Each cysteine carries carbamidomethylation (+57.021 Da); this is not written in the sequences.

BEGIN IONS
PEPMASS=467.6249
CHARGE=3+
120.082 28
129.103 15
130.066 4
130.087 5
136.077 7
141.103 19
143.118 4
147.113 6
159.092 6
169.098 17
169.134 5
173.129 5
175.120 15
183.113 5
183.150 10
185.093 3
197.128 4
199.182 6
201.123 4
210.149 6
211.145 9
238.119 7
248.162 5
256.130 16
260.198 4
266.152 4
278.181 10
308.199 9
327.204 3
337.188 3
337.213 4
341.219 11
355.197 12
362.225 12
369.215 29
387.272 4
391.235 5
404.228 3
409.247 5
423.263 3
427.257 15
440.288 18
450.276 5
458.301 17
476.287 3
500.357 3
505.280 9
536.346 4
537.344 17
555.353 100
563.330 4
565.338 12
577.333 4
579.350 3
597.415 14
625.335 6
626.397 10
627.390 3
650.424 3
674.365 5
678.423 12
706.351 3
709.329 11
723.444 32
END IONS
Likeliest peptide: VPSALPLPAPPLTK
Match probability: 99%
Mods: none
Elemental formula: C67H113N15O17
Monoisotopic mass: 1399.8439 Da
Error: +6.4 ppm
Intensity explained: 68%
Cleavages seen: 9 of 13
Stretches of unproven order: V1-P2, S3-A4, L5-P6, P11-L12
Fragment matches: y5 (555.353), y7 (723.444), internal PSAL (369.215), internal PA-CO (141.103), y4-H2O (440.288), internal PA (169.098), y4 (458.301), y5-H2O (537.344), internal PSA (256.130), y1-H2O (129.103), b4 (355.197), b6 (565.338), b7 (678.423), y7++ (362.225), internal LP-CO (183.150), y6 (626.397), y5++ (278.181), internal PLP (308.199), internal LP (211.145), internal PSA-H2O (238.119), y1 (147.113), internal PPLT (409.247), y1-NH3 (130.087), y2 (248.162), a2 (169.134), b5-H2O (450.276), b2 (197.128), b3-H2O (266.152), internal PSALPL (579.350), b4-H2O (337.188), a4 (327.204), internal PS (185.093), internal PLPAP (476.287), a7 (650.424)

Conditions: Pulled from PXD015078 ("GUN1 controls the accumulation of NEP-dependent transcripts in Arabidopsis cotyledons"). The sample was taken from Arabidopsis thaliana. Digestion enzyme: trypsin. The instrument used was Q Exactive.